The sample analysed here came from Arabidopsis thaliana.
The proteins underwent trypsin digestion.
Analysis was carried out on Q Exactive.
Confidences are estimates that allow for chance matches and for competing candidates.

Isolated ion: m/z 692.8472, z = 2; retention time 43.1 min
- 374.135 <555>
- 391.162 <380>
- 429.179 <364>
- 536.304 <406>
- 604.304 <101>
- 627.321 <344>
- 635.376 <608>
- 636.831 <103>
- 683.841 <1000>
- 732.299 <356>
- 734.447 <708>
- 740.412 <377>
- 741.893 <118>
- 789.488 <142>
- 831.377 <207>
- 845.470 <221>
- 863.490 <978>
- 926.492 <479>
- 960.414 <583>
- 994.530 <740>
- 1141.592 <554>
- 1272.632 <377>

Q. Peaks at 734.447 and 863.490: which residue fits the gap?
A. The two peaks differ by 129.043; this matches glutamate (E), residue mass 129.043.

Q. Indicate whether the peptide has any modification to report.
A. No, nothing to report.

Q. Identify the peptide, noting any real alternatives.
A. QDFMEVVEFLK (high, 99%)

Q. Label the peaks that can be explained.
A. {"b3-17": 374.135, "b3": 391.162, "y4": 536.304, "y5": 635.376, "prec-18(2+)": 683.841, "b6-18": 732.299, "y6": 734.447, "b7-18": 831.377, "y7-18": 845.470, "y7": 863.490, "b8-18": 960.414, "y8": 994.530, "y9": 1141.592}

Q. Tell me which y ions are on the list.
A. y4, y5, y6, y7, y8 and y9.

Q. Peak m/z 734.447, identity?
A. The ion y6 gives the peak at m/z 734.447; it corresponds to the last 6 residues (VVEFLK), charge 1+.